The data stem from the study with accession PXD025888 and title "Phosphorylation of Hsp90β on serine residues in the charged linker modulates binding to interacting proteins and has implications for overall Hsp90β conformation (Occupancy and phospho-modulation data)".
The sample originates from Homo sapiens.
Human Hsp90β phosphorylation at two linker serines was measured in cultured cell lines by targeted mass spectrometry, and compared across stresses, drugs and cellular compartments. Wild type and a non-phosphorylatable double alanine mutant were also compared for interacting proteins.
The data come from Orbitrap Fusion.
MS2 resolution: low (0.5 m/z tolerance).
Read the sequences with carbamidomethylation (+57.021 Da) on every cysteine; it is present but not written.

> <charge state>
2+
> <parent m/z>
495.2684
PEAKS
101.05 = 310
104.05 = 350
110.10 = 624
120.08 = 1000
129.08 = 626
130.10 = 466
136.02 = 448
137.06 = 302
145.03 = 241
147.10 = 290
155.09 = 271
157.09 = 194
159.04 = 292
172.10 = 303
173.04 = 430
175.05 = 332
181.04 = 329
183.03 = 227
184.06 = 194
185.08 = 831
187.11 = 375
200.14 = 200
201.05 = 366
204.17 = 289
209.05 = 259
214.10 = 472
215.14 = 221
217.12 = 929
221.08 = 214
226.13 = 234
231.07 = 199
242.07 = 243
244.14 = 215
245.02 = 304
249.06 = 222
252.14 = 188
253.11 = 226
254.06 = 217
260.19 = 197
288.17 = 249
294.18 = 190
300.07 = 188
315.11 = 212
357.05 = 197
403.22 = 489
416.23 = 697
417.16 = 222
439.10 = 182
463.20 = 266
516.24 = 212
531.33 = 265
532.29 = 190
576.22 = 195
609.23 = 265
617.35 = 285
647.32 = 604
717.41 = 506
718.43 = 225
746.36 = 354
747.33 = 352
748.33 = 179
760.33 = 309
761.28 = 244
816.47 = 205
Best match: unknown
Observed mass: 988.522 Da